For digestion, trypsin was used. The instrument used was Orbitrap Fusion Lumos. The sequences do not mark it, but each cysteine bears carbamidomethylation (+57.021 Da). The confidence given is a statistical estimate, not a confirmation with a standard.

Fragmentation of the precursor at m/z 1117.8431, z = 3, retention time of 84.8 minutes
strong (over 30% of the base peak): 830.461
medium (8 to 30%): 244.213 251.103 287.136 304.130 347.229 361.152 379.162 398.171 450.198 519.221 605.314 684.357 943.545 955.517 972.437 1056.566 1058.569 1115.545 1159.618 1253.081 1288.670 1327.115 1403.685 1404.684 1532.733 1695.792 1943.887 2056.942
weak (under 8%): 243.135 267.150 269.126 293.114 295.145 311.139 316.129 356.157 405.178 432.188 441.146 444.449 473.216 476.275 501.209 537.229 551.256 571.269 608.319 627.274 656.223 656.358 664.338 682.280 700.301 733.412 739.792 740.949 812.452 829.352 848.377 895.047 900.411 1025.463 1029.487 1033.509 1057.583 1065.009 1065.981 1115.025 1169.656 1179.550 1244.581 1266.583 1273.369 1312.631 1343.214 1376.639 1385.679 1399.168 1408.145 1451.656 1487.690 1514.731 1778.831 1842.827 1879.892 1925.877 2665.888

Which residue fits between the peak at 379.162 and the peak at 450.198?
Taking the difference yields 71.036, in agreement with alanine (A), residue mass 71.037.

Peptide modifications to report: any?
Yes. To be listed: oxidation on M14.

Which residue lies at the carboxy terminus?
K, that is, lysine.

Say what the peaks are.
251.103 b2, 267.150 internal FF-CO, 269.126 internal SQA-H2O, 287.136 internal SQA, 293.114 internal YE, 295.145 internal FF, 311.139 internal YF, 347.229 y3, 361.152 b3-H2O, 379.162 b3, 398.171 internal SYF, 432.188 b4-H2O, 450.198 b4, 476.275 y4, 519.221 b5-H2O, 537.229 b5, 571.269 internal PKEES, 605.314 y5, 682.280 b6-H2O, 684.357 internal PKEESL, 700.301 b6, 733.412 y6, 812.452 y7-H2O, 829.352 b7-H2O, 830.461 y7, 943.545 y8, 972.437 y16²⁺, 1058.569 y9, 1115.025 y19²⁺, 1159.618 y10, 1179.550 y20²⁺, 1244.581 y21-NH3²⁺, 1253.081 y21²⁺, 1288.670 y11, 1385.679 y12-H2O, 1403.685 y12, 1404.684 y12 iso1, 1408.145 y23²⁺, 1451.656 y24²⁺, 1514.731 y13-H2O, 1532.733 y13, 1695.792 y14, 1778.831 y15-CH4SO, 1842.827 y15, 1925.877 y16-H2O, 1943.887 y16, 2056.942 y17

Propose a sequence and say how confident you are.
YSQASYFFETALTM(ox)YEDETDIPKEESLK
ID confidence: firm

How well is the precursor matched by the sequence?
The calculated m/z comes out at 1117.8428, for an error of +0.3 ppm.

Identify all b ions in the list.
b2, b3, b4, b5 and b6.